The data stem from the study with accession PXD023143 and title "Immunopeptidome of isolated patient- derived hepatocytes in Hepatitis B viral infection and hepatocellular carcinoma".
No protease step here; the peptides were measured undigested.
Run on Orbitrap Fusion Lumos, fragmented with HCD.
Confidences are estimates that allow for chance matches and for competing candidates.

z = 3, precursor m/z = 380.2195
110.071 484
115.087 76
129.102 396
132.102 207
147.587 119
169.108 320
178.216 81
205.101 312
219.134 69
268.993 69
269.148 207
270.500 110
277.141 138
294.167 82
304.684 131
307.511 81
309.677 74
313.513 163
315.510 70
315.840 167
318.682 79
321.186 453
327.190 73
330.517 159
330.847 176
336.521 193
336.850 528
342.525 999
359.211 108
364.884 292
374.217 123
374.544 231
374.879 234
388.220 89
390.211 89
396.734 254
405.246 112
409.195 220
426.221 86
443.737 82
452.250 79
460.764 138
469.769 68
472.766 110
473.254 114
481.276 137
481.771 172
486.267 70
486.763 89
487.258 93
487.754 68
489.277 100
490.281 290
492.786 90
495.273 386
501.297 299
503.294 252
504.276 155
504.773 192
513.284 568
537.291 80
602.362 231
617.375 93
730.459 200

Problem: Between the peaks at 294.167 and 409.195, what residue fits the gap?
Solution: Observed 115.028, residue mass 115.027, matched to aspartate (D).

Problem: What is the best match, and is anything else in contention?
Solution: HRDKVRQSL (confidence 99%)

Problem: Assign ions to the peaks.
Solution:
mz,ion
110.071,immonium H
132.102,y1
147.587,b2 2+
205.101,b3 2+
219.134,y2
269.148,b4 2+
277.141,b2-NH3
294.167,b2
309.677,b5-H2O 2+
318.682,b5 2+
374.217,precursor-H2O 3+
374.544,precursor-NH3 3+
374.879,precursor-NH3 3+ isotope
388.220,b6-NH3 2+
396.734,b6 2+
409.195,b3
452.250,b7-NH3 2+
460.764,b7 2+
486.267,y4-NH3
492.786,y8-NH3 2+
495.273,b8-H2O 2+
501.297,y8 2+
503.294,y4
504.276,b8 2+
504.773,b8 2+ isotope
537.291,b4
602.362,y5
730.459,y6

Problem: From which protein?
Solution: WD repeat-containing protein 46 (WDR46, O15213), residues 577 to 585.

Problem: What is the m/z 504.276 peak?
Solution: You are looking at b8 2+ at m/z 504.276, which corresponds to the first 8 residues (HRDKVRQS), charge 2+.